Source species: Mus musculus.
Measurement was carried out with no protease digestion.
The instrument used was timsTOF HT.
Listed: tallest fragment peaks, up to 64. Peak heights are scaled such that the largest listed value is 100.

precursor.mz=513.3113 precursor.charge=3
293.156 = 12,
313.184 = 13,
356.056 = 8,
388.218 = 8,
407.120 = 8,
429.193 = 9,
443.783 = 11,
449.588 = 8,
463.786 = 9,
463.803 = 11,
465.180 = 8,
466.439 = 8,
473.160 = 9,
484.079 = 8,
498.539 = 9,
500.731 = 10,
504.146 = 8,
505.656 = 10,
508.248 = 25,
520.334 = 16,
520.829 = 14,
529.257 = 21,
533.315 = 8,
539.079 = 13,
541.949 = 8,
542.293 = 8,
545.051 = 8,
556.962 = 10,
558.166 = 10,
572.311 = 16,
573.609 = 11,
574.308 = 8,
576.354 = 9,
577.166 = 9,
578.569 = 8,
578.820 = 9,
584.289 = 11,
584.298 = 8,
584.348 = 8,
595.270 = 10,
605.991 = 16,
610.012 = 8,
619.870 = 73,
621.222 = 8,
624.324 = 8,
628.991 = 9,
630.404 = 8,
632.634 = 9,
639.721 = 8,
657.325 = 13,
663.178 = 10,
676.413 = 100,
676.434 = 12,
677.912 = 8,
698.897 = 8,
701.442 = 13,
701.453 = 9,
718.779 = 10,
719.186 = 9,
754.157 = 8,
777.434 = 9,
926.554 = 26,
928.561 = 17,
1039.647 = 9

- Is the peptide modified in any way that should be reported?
  The answer is no.

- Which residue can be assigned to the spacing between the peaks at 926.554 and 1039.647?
  A residue mass of 113.084, that of leucine or isoleucine (L/I), matches the observed gap of 113.093.

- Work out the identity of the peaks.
  701.442 → y5
926.554 → y7 +PQ
463.786 → y7++
1039.647 → y8 +I
520.334 → y8++
584.348 → y9++ +Q
619.870 → y10++ +A
676.413 → y11++ +L
313.184 → int LAQ

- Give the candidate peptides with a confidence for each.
  SVLAQIPQKVLWR
Match probability: 99%

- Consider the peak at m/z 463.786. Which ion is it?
  m/z 463.786, ion y7++, the last 7 residues (PQKVLWR), charge 2+.

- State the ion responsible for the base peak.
  m/z 676.413, ion y11++, the last 11 residues (LAQIPQKVLWR), charge 2+.